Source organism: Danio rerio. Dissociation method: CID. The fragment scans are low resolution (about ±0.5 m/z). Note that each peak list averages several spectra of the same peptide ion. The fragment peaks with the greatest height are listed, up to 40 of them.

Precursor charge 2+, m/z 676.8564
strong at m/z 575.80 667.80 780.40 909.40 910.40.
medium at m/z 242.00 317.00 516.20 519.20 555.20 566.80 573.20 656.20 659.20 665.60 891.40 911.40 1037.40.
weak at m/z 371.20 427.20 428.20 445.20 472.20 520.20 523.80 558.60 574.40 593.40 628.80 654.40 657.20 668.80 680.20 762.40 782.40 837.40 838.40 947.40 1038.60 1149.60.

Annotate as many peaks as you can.
y3 at 317.00; y4 at 445.20; y5 at 516.20; y7 at 780.40; y8 at 909.40; y9 at 1037.40; y9²⁺ at 519.20; y10²⁺ at 575.80; b5 at 573.20; b7 at 837.40; b10 at 1149.60; y4-NH3 at 428.20; y7-H2O at 762.40; b5-H2O at 555.20; b6-H2O at 656.20; y10-H2O²⁺ or b10-NH3²⁺ at 566.80; y8-H2O or b8-NH3 at 891.40; p-H2O²⁺ at 667.80; y8 isotope at 910.40; y9 isotope at 1038.60

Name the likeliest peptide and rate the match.
SDLKETYAQLGK, high, 99%

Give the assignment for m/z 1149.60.
The peak at m/z 1149.60 is assigned to b10, which represents the first 10 residues (SDLKETYAQL), charge 1+.

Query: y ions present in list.
y3, y4, y5, y7, y8, y9 and y10.

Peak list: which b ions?
b5, b7 and b10.